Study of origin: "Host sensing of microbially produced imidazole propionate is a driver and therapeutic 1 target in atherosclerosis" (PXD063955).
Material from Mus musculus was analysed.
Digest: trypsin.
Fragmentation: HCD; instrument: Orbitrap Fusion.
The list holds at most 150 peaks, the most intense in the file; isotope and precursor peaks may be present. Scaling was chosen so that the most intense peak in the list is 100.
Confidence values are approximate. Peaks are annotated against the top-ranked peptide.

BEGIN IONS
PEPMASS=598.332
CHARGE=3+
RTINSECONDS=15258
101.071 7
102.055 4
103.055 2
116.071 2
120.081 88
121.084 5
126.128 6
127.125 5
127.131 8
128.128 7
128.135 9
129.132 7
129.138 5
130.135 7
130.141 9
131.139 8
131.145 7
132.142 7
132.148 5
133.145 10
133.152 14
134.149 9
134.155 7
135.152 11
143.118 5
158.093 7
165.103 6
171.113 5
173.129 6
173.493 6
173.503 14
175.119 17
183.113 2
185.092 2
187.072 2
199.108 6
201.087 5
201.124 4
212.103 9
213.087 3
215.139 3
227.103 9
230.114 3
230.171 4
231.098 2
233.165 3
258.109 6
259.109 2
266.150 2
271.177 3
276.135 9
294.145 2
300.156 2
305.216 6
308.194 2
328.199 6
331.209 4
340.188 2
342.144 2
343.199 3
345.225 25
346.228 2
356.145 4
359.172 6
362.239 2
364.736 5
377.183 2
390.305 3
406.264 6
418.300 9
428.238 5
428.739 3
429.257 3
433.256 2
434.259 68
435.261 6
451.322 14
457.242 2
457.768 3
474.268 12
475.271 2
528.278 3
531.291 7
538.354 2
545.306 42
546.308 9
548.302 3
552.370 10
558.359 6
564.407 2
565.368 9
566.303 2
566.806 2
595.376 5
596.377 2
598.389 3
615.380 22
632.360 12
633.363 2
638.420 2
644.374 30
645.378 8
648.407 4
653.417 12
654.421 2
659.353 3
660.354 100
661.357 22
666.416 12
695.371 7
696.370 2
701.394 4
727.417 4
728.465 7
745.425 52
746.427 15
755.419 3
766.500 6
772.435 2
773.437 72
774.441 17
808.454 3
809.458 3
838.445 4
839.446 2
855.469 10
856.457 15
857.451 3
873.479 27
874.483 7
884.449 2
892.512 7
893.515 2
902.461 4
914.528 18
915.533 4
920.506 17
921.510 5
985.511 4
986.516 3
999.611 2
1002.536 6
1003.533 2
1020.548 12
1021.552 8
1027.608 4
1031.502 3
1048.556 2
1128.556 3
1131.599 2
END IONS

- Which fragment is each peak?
  175.119 = y1, 345.225 = y3, 474.268 = y4, 545.306 = y5, 644.374 = y6, 745.425 = y7, 873.479 = y8, 1020.548 = y9, 434.259 = b1, 660.354 = b3, 773.437 = b4, 920.506 = b5, 1048.556 = b6, 158.093 = y1-17, 271.177 = y2-17, 328.199 = y3-17, 457.242 = y4-17, 528.278 = y5-17, 727.417 = y7-18, 855.469 = y8-18, 856.457 = y8-17, 428.238 = y8-18^2, 1002.536 = y9-18, 1131.599 = b7-18, 406.264 = a1, 632.360 = a3, 892.512 = a5, 143.118 = internal VA-28, 171.113 = internal VA, 173.129 = internal TV-28, 183.113 = internal TV-18, 187.072 = internal EG, 199.108 = internal PE-28, 201.087 = internal AE, 201.124 = internal TV, 212.103 = internal QT-18, 227.103 = internal PE, 230.114 = internal QT, 258.109 = internal AEG, 276.135 = internal FQ, 300.156 = internal VAE, 340.188 = internal PEL, 359.172 = internal FQT-18, 377.183 = internal FQT, 101.071 = imm. Q, 102.055 = imm. E, 120.081 = imm. F, 305.216 = tag ion, 126.128 = reporter, 127.125 = reporter, 127.131 = reporter, 128.128 = reporter, 128.135 = reporter, 129.132 = reporter, 129.138 = reporter, 130.135 = reporter, 130.141 = reporter, 131.139 = reporter, 131.145 = reporter, 132.142 = reporter, 132.148 = reporter, 133.145 = reporter, 133.152 = reporter, 134.149 = reporter, 134.155 = reporter, 135.152 = reporter, 121.084 = imm. F iso1, 346.228 = y3 iso1, 428.739 = y8-18^2 iso1, 435.261 = b1 iso1, 475.271 = y4 iso1, 546.308 = y5 iso1, 633.363 = a3 iso1, 645.378 = y6 iso1, 661.357 = b3 iso1, 746.427 = y7 iso1, 774.441 = b4 iso1, 874.483 = y8 iso1, 893.515 = a5 iso1, 921.510 = b5 iso1, 1003.533 = y9-18 iso1, 1021.552 = y9 iso1

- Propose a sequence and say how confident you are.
  [TMTpro]-EPELFQTVAEGLR, confident
Probably co-isolated: [TMTpro]-GPVGLEGLLTTK[TMTpro], 3+, precursor 598.37. Ions: 451.322 = y1, 552.370 = y2, 558.359 = b3, 615.380 = b4, 653.417 = y3, 728.465 = b5, 766.500 = y4, 914.528 = b7, 1027.608 = b8